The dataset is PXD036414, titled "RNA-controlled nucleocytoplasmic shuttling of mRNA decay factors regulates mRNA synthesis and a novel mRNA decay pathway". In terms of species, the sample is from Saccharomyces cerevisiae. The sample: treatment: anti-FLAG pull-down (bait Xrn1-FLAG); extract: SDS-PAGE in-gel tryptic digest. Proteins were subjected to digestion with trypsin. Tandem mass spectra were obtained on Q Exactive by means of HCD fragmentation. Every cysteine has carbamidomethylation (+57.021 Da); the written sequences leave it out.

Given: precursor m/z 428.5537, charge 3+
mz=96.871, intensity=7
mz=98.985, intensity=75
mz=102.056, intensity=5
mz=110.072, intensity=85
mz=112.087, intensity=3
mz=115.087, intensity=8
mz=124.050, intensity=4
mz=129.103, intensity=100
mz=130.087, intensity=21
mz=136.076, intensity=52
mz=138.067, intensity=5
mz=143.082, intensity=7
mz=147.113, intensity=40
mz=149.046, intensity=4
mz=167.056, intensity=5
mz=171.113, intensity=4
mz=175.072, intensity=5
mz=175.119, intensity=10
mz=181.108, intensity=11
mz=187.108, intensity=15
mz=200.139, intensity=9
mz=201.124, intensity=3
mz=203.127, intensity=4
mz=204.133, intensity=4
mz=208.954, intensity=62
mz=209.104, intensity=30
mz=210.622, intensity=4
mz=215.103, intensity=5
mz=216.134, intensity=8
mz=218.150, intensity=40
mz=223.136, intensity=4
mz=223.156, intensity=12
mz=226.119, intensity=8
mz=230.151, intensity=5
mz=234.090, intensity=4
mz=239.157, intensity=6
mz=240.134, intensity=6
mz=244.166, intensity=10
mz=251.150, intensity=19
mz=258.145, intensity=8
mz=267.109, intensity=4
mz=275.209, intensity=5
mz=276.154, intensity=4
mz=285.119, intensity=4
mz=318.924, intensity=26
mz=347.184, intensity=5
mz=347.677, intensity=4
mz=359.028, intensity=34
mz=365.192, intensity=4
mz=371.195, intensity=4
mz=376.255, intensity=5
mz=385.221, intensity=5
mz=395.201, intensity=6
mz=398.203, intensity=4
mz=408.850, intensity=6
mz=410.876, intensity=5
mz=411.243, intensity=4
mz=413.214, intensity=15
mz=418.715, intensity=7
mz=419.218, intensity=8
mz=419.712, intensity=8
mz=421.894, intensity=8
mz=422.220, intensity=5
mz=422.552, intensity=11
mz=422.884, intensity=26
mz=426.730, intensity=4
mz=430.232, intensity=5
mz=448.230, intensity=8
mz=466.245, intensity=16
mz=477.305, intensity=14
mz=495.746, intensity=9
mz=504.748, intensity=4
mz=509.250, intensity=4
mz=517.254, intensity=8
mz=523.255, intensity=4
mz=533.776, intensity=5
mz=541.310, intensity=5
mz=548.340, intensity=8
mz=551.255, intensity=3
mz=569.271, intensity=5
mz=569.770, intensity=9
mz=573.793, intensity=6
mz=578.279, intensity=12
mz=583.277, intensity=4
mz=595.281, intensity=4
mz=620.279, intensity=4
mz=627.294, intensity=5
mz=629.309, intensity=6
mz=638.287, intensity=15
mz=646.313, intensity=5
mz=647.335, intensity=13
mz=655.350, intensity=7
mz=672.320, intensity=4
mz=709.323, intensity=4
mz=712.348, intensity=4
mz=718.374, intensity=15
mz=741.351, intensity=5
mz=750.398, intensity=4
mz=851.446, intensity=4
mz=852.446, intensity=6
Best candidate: HLNTYNKHEK, 99%
Elemental formula: C56H86N18O17
Calculated monoisotopic mass: 1282.6418 Da
Mass error: -2.0 ppm
Matched intensity: 42%
Cleavages seen: 9 of 9
Protein's organism: Saccharomyces cerevisiae
Precursor neutral mass: 1282.639 Da
Fragment ions: 102.056 immonium E, 110.072 immonium H, 129.103 y1-H2O, 130.087 y1-NH3, 136.076 immonium Y, 147.113 y1, 223.156 a2, 251.150 b2, 258.145 y2-H2O, 276.154 y2, 347.184 b3-H2O, 365.192 b3, 395.201 y3-H2O, 413.214 y3, 422.552 parent-H2O^3, 422.884 parent-NH3^3, 448.230 b4-H2O, 466.245 b4, 495.746 b8-H2O^2, 504.748 b8^2, 509.250 NKHE internal, 517.254 y8^2, 541.310 y4, 569.271 b9^2, 573.793 y9^2, 629.309 b5, 655.350 y5